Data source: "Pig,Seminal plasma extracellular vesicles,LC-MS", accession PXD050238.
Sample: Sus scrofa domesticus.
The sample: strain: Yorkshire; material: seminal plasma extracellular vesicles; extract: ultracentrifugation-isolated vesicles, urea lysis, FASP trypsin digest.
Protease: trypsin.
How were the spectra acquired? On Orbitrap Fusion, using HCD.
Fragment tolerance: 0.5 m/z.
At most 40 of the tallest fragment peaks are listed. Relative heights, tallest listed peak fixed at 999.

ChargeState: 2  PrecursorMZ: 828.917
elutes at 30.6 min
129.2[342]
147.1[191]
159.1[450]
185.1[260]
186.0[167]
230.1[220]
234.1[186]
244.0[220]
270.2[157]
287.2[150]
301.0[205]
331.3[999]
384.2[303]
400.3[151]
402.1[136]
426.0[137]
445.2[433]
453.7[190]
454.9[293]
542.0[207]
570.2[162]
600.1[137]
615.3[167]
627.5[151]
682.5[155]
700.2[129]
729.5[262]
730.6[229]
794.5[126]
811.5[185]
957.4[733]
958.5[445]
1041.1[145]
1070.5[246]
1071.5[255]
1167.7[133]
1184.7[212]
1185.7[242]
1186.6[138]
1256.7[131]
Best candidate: TGAGDANIEVNGLNPSK (99%)
Molecular formula: C68H113N21O27 | Bond coverage: 13 of 16 | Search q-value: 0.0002 | Neutral mass: 1655.819 Da | Stretches of unproven order: T1-G2, E9-V10, G12-L13
Peak labels:
129.2[342] <y1-H2O+>
147.1[191] <y1+>
159.1[450] <b2+>
185.1[260] <?>
186.0[167] <?>
230.1[220] <b3+>
234.1[186] <y2+>
244.0[220] <?>
270.2[157] <?>
287.2[150] <b4+>
301.0[205] <?>
331.3[999] <y3+>
384.2[303] <b5-H2O+>
400.3[151] <?>
402.1[136] <b5+>
426.0[137] <?>
445.2[433] <y4+>
453.7[190] <?>
454.9[293] <?>
542.0[207] <?>
570.2[162] <b7-NH3+>
600.1[137] <?>
615.3[167] <y6+>
627.5[151] <?>
682.5[155] <?>
700.2[129] <b8+>
729.5[262] <y7+>
730.6[229] <?>
794.5[126] <?>
811.5[185] <y8-NH3+>
957.4[733] <y9+>
958.5[445] <y9+ isotope>
1041.1[145] <?>
1070.5[246] <y10+>
1071.5[255] <?>
1167.7[133] <?>
1184.7[212] <y11+>
1185.7[242] <?>
1186.6[138] <?>
1256.7[131] <?>